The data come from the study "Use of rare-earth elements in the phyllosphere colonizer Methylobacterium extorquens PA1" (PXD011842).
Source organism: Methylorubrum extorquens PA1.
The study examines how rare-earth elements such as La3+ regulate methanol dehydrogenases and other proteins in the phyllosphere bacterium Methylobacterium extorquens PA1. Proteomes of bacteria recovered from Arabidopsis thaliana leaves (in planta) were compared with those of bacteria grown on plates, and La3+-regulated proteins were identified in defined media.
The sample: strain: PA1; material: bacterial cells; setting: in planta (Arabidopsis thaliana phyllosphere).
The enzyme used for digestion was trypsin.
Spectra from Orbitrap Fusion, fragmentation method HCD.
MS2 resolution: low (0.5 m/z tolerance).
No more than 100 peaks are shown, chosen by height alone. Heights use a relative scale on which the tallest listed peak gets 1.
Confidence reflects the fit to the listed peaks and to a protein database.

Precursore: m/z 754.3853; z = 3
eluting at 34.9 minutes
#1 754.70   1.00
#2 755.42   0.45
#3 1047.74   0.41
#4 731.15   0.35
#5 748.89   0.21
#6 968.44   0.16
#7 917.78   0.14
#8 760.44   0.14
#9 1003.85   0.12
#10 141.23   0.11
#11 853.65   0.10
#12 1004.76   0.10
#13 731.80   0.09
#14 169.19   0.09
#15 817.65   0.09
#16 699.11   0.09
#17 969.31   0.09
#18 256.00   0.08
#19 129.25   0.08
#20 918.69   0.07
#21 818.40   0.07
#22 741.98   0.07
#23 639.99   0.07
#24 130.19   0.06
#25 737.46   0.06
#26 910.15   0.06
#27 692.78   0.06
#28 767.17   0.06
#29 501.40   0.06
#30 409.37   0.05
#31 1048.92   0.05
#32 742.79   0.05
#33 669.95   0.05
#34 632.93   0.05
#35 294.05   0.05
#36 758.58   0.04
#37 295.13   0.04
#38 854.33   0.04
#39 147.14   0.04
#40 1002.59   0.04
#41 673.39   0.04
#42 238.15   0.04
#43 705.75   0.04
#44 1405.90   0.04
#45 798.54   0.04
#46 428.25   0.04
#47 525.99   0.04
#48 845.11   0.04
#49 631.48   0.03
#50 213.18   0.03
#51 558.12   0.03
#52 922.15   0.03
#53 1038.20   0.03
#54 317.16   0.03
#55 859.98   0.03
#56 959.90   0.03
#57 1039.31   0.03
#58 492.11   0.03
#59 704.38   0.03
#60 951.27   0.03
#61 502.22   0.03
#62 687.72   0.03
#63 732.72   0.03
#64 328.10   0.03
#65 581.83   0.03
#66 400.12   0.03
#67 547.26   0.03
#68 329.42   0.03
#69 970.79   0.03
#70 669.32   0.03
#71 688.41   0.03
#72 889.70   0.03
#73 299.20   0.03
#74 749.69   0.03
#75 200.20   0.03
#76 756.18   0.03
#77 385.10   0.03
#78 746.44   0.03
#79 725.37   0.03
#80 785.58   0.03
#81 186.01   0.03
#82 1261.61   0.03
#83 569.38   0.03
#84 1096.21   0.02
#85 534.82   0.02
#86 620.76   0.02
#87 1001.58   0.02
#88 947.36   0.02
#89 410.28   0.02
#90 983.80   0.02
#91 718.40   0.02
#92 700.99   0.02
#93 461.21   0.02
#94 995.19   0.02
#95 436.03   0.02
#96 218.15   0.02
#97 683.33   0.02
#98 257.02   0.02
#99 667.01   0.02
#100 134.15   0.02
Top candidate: APSATEATKSNSDLKEWQVAK
Estimated confidence: firm
Lower-ranked matches: -
Mods: none | Chemical formula: C97H157N27O35 | Precursor error: +0.2 ppm | Share of listed intensity explained: 24% | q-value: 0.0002 | Neutral mass: 2260.134 Da
Assigned peaks: a2 at 141.23 | y1 at 147.14 | b2 at 169.19 | y2-18 at 200.20 | y2 at 218.15 | b3-18 at 238.15 | b3 at 256.00 | y3 at 317.16 | b5 at 428.25 | y5 at 631.48 | y20^3 at 731.15 | y6 at 760.44 | y13^2 at 767.17 | y14^2 at 817.65 | y16^2 at 917.78 | y17^2 at 968.44 | y8 at 1001.58 | y18^2 at 1003.85 | y19-18^2 at 1038.20